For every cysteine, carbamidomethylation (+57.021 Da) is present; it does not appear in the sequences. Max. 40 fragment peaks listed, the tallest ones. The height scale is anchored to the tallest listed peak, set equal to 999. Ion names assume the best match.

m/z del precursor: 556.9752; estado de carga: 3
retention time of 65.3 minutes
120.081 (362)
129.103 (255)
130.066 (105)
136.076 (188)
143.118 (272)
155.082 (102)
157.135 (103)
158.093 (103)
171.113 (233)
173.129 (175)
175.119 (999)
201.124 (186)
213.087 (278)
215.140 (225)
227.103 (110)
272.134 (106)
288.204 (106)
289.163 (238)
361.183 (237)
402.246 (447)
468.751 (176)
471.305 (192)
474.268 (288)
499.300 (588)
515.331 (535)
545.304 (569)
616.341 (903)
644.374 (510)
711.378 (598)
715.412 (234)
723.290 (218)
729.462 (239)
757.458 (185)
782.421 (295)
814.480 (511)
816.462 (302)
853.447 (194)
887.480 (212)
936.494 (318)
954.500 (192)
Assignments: {"y(1) +R": 175.119, "y(3) +AD": 361.183, "y(4) +I": 474.268, "y(5) +A": 545.304, "y(6) +A": 616.341, "y(7) +V": 715.412, "y(8) +T": 816.462, "b(3)^2+ +RTG": 158.093, "b(5) +AL": 499.300, "b(7) +PD": 711.378, "b(8) +A": 782.421, "b(9) +A": 853.447, "b(10) +T": 954.500, "y(2)-H2O": 272.134, "b(10)-H2O": 936.494, "b(10)-H2O^2+": 468.751, "a(5)": 471.305, "internal VA-CO": 143.118, "internal VA": 171.113, "internal TV-CO": 173.129, "internal TV": 201.124, "internal PD": 213.087}
Suggested sequence: RTGALPDAATVAAIADR, 99%
Modifications: none | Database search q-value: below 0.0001 | Taxon: Paracoccus denitrificans | Measured neutral mass: 1667.904 Da | Residues whose order the peaks leave open: R1-G3, A4-L5, P6-D7, A15-D16

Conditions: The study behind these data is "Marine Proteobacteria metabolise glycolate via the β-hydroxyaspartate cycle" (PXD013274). Sample species: Paracoccus denitrificans PD1222. Experimental condition: strain: PD1222; material: cells; time: mid-exponential phase; extract: SDS lysate, tryptic peptides (SP3). The protein sample was treated with trypsin for digestion. Measured on Q Exactive.